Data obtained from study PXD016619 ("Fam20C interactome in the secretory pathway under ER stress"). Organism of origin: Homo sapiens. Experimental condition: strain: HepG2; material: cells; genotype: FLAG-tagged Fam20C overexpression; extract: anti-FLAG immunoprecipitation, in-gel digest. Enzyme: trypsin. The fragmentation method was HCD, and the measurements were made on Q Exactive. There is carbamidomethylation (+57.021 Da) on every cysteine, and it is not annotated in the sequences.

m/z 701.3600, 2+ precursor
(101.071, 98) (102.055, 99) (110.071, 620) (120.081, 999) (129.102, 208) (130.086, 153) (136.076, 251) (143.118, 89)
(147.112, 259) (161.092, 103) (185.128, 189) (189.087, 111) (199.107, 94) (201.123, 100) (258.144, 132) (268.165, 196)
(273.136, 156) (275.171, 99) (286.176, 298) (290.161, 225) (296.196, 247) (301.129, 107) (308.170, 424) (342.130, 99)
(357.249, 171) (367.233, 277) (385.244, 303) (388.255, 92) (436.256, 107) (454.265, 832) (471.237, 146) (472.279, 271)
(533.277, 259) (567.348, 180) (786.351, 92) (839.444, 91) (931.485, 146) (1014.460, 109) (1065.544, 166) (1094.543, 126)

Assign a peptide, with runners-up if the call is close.
GIHYWEVELQK [near certain, 99%]

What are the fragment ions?
110.071 is immonium H, 308.170 is b3, 147.112 is y1, 136.076 is immonium Y, 290.161 is b3-H2O, 129.102 is y1-H2O, 130.086 is y1-NH3, 931.485 is y7, 471.237 is b4, 258.144 is y2-NH3, 1094.543 is y8, 1014.460 is b8, 102.055 is immonium E, 275.171 is y2, 101.071 is immonium Q, 388.255 is y3, 786.351 is b6, 143.118 is a2

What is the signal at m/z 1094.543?
You are looking at y8 at m/z 1094.543, which corresponds to the last 8 residues (YWEVELQK), charge 1+.

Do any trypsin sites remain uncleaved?
No, none.

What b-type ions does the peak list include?
b3, b4, b6 and b8.

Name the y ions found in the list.
y1, y2, y3, y7 and y8.